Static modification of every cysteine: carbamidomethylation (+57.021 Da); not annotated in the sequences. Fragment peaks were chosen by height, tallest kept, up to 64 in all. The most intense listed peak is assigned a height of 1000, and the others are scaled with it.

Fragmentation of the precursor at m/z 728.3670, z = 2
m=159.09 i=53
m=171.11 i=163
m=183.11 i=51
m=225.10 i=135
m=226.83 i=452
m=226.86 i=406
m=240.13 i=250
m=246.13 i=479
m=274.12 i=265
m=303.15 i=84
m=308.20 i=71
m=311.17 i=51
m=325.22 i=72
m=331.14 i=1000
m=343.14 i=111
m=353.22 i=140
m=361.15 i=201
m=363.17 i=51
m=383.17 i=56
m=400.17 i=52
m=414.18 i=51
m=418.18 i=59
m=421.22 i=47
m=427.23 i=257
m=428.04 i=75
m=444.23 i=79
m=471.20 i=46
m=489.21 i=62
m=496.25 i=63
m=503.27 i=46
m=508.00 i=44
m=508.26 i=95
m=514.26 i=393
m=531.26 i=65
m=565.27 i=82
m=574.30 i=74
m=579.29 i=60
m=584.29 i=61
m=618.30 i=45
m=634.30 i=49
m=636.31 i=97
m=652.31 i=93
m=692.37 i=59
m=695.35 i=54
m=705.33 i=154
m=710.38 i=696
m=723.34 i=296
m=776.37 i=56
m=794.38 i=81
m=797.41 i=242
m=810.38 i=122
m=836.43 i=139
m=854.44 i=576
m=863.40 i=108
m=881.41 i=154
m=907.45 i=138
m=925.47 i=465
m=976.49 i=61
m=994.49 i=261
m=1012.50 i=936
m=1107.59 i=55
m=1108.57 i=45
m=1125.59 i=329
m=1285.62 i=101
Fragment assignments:
427.23,y4+
514.26,y5+
710.38,y7+
797.41,y8+
854.44,y9+
925.47,y10+
1012.50,y11+
1125.59,y12+
1285.62,y13+
171.11,b2+
331.14,b3+
444.23,b4+
531.26,b5+
496.25,y5-H2O+
692.37,y7-H2O+
836.43,y9-H2O+
994.49,y11-H2O+
1107.59,y12-H2O+
634.30,y13-H2O++
584.29,b6-H2O+
618.30,b13-H2O++
303.15,a3+
503.27,a5+
225.10,int. SH
246.13,int. IC-CO
274.12,int. IC
343.14,int. CLS-H2O
361.15,int. CLS
383.17,int. SHSA
421.22,int. PVSH
579.29,int. PVSHSA
ID: GICLSAGSPVSHSAL 99%
Formula: C61H102N18O21S
Error: +0.5 ppm
Share of listed intensity explained: 67%
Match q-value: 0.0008
Protein: PEP-dependent dihydroxyacetone kinase, phosphoryl donor subunit DhaM (dhaM, P37349)
Protein positions: 419-433
Observed mass: 1454.719 Da
Specificity: one end was not made by the enzyme
Order taken from the database: G1-I2, P9-V10, H12-L15

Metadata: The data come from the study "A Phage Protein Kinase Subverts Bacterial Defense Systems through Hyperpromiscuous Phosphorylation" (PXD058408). This one is from Escherichia coli. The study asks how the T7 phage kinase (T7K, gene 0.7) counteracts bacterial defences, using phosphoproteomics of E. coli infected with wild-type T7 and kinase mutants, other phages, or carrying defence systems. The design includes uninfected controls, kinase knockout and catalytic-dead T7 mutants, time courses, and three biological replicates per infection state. Sample details: material: cells. The digesting enzyme was trypsin. These are HCD spectra.